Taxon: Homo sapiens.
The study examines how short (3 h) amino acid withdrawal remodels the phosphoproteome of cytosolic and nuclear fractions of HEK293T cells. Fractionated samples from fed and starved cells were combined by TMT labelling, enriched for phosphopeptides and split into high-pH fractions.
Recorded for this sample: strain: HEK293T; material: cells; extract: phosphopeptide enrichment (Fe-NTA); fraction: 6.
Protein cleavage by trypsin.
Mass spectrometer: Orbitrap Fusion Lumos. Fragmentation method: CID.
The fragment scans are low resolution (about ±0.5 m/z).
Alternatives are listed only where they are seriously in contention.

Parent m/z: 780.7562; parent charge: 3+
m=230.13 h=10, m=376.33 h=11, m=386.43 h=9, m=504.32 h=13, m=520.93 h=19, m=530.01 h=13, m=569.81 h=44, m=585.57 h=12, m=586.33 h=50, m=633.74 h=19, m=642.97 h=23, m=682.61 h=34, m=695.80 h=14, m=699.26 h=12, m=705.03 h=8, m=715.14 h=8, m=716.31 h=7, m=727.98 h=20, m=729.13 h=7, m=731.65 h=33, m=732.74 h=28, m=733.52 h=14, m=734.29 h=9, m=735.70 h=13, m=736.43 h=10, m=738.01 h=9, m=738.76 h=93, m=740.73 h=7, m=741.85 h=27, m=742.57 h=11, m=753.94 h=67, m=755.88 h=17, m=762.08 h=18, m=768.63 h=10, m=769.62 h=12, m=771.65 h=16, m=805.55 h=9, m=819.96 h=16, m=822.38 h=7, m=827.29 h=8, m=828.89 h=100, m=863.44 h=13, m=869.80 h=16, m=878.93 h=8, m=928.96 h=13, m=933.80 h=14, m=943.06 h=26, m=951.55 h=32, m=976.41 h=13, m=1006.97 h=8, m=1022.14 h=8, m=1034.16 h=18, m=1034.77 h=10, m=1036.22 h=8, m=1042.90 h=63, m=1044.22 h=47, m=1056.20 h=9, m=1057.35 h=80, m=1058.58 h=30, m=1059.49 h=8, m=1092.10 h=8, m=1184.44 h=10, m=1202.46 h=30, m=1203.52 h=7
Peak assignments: 376.33 = y1 +K[TMT6plex]; 504.32 = y2 +Q; 762.08 = y4 +EE; 976.41 = y6 +LT; 1202.46 = y8 +PE; 828.89 = y10++ +PK[TMT6plex]; 682.61 = b7++; 819.96 = y10-H2O++; 928.96 = y12-H3PO4++; 586.33 = b3-H3PO4; 633.74 = b7-H3PO4++; 740.73 = b9-H3PO4++; 805.55 = b10-H3PO4++; 869.80 = b11-H3PO4++; 933.80 = b12-H3PO4++; 863.44 = y5 or y11-H3PO4++; 1203.52 = y8 13C
Candidates, best first:
1. [TMT6plex]-RMS[Phospho]PK[TMT6plex]PELTEEQK[TMT6plex]: 0.99
Calculated monoisotopic mass: 2339.2529 Da
Residues the ladder does not order: R1-S3, P4-K5, P6-E7, L8-T9